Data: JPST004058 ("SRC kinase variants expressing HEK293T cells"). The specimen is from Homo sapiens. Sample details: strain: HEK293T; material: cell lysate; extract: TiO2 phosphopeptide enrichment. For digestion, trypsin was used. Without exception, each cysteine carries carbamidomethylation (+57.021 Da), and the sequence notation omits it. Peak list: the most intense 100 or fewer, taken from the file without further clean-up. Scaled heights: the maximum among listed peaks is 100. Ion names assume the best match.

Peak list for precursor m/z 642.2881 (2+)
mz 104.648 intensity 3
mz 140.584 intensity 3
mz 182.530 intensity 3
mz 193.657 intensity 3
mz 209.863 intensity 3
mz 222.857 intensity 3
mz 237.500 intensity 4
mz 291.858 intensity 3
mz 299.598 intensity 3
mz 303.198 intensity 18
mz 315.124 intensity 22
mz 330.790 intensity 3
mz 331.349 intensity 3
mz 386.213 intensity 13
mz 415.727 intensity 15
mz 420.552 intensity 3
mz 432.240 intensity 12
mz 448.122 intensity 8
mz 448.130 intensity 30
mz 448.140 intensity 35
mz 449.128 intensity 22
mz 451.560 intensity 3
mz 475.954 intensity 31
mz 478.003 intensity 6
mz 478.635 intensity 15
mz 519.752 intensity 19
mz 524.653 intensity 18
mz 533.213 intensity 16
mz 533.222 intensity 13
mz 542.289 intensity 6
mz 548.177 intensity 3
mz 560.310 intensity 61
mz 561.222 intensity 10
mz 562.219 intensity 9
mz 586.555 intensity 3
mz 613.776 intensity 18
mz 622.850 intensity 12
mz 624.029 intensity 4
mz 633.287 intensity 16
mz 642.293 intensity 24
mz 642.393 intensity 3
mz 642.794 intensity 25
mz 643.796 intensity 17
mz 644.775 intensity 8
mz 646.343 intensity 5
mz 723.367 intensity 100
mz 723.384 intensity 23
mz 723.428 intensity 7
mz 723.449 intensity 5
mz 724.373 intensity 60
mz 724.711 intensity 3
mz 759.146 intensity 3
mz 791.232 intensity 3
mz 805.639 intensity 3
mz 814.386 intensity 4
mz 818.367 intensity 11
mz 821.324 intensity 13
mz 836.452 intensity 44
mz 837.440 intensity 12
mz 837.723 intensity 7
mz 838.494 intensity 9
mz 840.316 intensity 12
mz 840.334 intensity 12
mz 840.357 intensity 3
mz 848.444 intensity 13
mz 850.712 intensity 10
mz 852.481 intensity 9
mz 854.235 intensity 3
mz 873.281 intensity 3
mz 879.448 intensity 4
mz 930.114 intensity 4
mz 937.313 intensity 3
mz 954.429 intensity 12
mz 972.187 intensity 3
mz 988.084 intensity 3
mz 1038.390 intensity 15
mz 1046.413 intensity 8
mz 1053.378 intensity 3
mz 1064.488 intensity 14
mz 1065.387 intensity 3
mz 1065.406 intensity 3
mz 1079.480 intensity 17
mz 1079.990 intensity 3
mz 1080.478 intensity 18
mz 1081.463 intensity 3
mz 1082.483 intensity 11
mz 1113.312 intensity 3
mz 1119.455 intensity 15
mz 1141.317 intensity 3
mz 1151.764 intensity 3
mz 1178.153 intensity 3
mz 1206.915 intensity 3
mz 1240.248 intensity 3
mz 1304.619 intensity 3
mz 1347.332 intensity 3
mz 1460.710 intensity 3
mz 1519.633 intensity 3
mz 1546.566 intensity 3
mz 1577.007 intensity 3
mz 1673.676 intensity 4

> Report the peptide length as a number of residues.
The peptide has 10 residues.

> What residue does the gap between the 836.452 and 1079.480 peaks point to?
A gap of 243.028 fits tyrosine (Y) with phosphorylation, residue mass 243.030.

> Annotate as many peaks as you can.
723.37 → y6
560.31 → y5
836.45 → y7
448.13 → b3
642.79 → precursor^2+ iso1
642.29 → precursor^2+
1080.48 → y8 iso1
303.20 → y3
613.78 → y9^2+
1079.48 → y8
633.29 → precursor-18^2+
1038.39 → b8
1119.46 → b9-18
432.24 → y4
542.29 → y5-18

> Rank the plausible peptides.
GFY[Phospho]IYQEGVK - 0.99

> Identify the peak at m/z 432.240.
At m/z 432.240: y4, corresponding to the last 4 residues (EGVK), charge 1+.